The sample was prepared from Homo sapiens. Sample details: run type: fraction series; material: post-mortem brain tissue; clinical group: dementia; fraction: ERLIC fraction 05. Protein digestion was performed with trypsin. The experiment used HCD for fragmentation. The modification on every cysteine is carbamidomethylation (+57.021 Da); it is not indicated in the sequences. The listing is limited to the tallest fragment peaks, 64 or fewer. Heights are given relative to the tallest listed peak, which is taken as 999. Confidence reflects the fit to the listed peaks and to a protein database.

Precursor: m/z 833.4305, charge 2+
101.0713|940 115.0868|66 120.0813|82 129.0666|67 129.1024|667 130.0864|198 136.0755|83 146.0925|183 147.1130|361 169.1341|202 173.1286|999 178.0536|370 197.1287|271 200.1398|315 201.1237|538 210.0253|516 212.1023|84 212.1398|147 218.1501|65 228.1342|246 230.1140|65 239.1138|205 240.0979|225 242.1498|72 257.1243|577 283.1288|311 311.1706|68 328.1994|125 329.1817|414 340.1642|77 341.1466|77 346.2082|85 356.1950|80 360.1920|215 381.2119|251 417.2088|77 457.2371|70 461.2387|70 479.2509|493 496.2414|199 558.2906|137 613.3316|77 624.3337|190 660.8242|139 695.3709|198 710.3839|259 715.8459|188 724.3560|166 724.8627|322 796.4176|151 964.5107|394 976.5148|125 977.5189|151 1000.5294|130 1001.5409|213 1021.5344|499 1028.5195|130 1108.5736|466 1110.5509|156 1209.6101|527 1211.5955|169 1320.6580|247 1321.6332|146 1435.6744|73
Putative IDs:
1. SLQQTSGPATAKDSFK | high
Modified residues: none
Elemental formula: C71H116N20O26
Calculated monoisotopic mass: 1664.8370 Da
Precursor error: +5.7 ppm
Bonds covered: 12 of 15
Source protein: Microtubule-associated protein 2 (MAP2, P11137)
Protein positions: 352-367
Protein's organism: Homo sapiens
Neutral mass: 1664.846 Da
Residues the ladder does not order: S1-L2, P8-A9, S14-F15
Ions assigned: 147.1130 y1, 381.2119 y3, 496.2414 y4, 624.3337 y5, 695.3709 y6, 796.4176 y7, 964.5107 y9, 1021.5344 y10, 1108.5736 y11, 1209.6101 y12, 201.1237 b2, 329.1817 b3, 457.2371 b4, 558.2906 b5, 129.1024 y1-H2O, 130.0864 y1-NH3, 1320.6580 y13-NH3, 660.8242 y13-NH3²⁺, 724.3560 y14-H2O²⁺, 724.8627 y14-NH3²⁺, 311.1706 b3-H2O, 173.1286 a2, 200.1398 int(AK), 212.1023 int(QT-H2O), 230.1140 int(QT), 242.1498 int(LQ), 257.1243 int(QQ), 101.0713 Q immonium, 120.0813 F immonium